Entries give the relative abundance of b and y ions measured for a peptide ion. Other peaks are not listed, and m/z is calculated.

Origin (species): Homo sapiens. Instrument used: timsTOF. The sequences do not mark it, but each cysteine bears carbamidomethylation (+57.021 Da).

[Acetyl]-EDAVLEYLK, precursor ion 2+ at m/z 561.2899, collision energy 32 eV
[287.087, 38] "b2"
[358.124, 66] "b3"
[423.260, 32] "y3"
[457.193, 31] "b4"
[552.303, 38] "y4"
[570.277, 38] "b5"
[665.387, 100] "y5"
[699.320, 40] "b6"
[764.455, 56] "y6"
[835.492, 69] "y7"
[950.519, 36] "y8"

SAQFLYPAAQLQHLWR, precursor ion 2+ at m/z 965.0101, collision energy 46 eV
[287.135, 56] "b3"
[361.198, 36] "y2"
[434.203, 100] "b4"
[474.282, 19] "y3"
[547.287, 28] "b5"
[611.341, 34] "y4"
[710.351, 88] "b6"
[739.400, 53] "y5"
[878.441, 28] "b8"
[980.542, 44] "y7"
[1122.617, 20] "y9"
[1219.669, 17] "y10"
[1382.733, 41] "y11"
[1495.817, 31] "y12"

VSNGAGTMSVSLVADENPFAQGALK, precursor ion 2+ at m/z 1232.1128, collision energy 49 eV
[260.197, 38] "y2"
[331.234, 38] "y3"
[358.172, 27] "b4"
[388.255, 91] "y4"
[429.209, 63] "b5"
[486.231, 15] "b6"
[516.314, 100] "y5"
[587.278, 54] "b7"
[587.351, 23] "y6"
[718.319, 30] "b8"
[734.420, 26] "y7"
[805.351, 21] "b9"
[831.472, 18] "y8"
[904.419, 85] "b10"
[945.515, 35] "y9"
[991.451, 54] "b11"
[1074.558, 30] "y10"
[1104.535, 44] "b12"
[1189.585, 27] "y11"
[1203.604, 30] "b13"
[1260.622, 83] "y12"
[1274.641, 17] "b14"
[1359.690, 29] "y13"
[1389.668, 41] "b15"
[1472.774, 18] "y14"
[1559.806, 17] "y15"
[1632.753, 18] "b17"

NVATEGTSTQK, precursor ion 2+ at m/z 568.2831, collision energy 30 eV
[285.156, 16] "b3"
[386.203, 22] "b4"
[463.251, 31] "y4"
[564.299, 25] "y5"
[621.320, 20] "y6"
[750.363, 12] "y7"
[851.411, 35] "y8"
[861.395, 9] "b9"
[922.448, 100] "y9"

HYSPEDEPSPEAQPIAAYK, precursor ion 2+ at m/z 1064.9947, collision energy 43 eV
[301.130, 100] "b2"
[388.162, 96] "b3"
[662.387, 43] "y6"
[858.326, 66] "b7"
[1087.578, 47] "y10"
[1400.706, 41] "y13"

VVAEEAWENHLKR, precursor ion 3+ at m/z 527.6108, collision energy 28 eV
[398.725, 9] "y6(2+)"
[416.298, 18] "y3"
[491.764, 11] "y7(2+)"
[527.283, 11] "y8(2+)"
[528.266, 8] "b5"
[553.357, 6] "y4"
[583.267, 9] "b10(2+)"
[591.804, 11] "y9(2+)"
[599.304, 8] "b6"
[656.326, 15] "y10(2+)"
[667.400, 12] "y5"
[691.844, 100] "y11(2+)"
[741.378, 18] "y12(2+)"
[796.442, 15] "y6"
[914.425, 6] "b8"
[982.522, 4] "y7"
[1182.601, 5] "y9"

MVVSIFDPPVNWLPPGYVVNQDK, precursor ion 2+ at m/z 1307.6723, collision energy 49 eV
[330.185, 71] "b3"
[530.301, 100] "b5"
[792.396, 23] "b7"
[1019.516, 59] "y9"
[1116.568, 77] "y10"
[1498.776, 82] "b13"

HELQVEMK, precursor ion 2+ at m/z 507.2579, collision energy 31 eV
[267.109, 40] "b2"
[278.153, 24] "y2"
[380.193, 57] "b3"
[407.196, 20] "y3"
[506.264, 20] "y4"
[508.251, 31] "b4"
[607.320, 57] "b5"
[634.323, 9] "y5"
[736.362, 100] "b6"
[747.407, 66] "y6"
[867.403, 12] "b7"
[876.450, 43] "y7"

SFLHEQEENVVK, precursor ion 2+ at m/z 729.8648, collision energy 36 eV
[246.181, 77] "y2"
[348.192, 34] "b3"
[459.293, 25] "y4"
[485.251, 50] "b4"
[588.335, 43] "y5"
[614.293, 100] "b5"
[717.378, 47] "y6"
[742.352, 56] "b6"
[845.436, 43] "y7"
[871.394, 30] "b7"
[974.479, 65] "y8"
[1000.437, 60] "b8"
[1111.538, 97] "y9"
[1114.480, 66] "b9"
[1213.548, 22] "b10"
[1224.622, 36] "y10"
[1312.617, 33] "b11"

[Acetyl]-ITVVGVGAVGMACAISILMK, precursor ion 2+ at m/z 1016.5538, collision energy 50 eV
[278.153, 25] "y2"
[356.218, 60] "b3"
[391.237, 32] "y3"
[455.286, 67] "b4"
[504.321, 40] "y4"
[512.308, 58] "b5"
[591.353, 18] "y5"
[611.376, 78] "b6"
[668.398, 46] "b7"
[704.438, 25] "y6"
[739.435, 78] "b8"
[775.475, 24] "y7"
[838.503, 45] "b9"
[895.525, 30] "b10"
[935.505, 21] "y8"
[1006.542, 31] "y9"
[1137.583, 24] "y10"
[1194.604, 100] "y11"
[1293.673, 31] "y12"
[1364.710, 45] "y13"
[1421.731, 34] "y14"
[1520.800, 26] "y15"
[1577.821, 26] "y16"